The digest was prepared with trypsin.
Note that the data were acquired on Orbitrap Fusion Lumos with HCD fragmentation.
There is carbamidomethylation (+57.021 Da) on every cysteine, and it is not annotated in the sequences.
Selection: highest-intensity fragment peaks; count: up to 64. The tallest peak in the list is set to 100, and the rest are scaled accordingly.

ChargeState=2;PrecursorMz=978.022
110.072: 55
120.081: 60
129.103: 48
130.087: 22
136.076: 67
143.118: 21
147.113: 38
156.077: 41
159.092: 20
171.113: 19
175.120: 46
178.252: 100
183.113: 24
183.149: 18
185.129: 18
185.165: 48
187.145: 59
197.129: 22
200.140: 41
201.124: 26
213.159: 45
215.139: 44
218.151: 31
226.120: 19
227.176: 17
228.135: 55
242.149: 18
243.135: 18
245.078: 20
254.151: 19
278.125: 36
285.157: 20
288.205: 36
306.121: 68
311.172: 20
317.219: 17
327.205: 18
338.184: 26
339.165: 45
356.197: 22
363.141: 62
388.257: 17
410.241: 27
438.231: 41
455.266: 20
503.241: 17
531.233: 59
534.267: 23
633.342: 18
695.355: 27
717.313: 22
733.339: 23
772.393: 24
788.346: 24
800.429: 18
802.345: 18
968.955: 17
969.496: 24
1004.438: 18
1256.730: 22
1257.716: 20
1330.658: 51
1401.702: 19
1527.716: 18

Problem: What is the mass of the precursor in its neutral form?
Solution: From (m/z − 1.00728) × 2 we get 1954.029 Da.

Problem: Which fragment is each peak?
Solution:
ion	m/z
y(1) +H	156.077
y(4) +LMM	531.233
y(7) +GAI	772.393
y(12)	1330.658
y(13) +A	1401.702
y(15)²⁺ +VV	800.429
b(2) +QV	228.135
b(3) +G	285.157
b(4) +A	356.197
b(5) +V	455.266
b(4)-H2O	338.184
b(4)-NH3	339.165
b(5)-NH3	438.231
a(2)	200.140
precursor-NH3²⁺	969.496
internal LGA	242.149
internal VGAV	327.205
imm(H)	110.072
imm(F)	120.081

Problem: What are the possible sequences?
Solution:
1. QVGAVVAPNFSLGAILMMH, probability 0.99

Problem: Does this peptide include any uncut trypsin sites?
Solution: Count: 0.

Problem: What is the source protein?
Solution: 4-hydroxy-tetrahydrodipicolinate reductase (dapB, Q2RJL2), residues 120 to 138; it is shared, with other genes numbering 1.

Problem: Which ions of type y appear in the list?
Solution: y1, y4, y7, y12, y13 and y15.

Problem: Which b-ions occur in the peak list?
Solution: b2, b3, b4 and b5.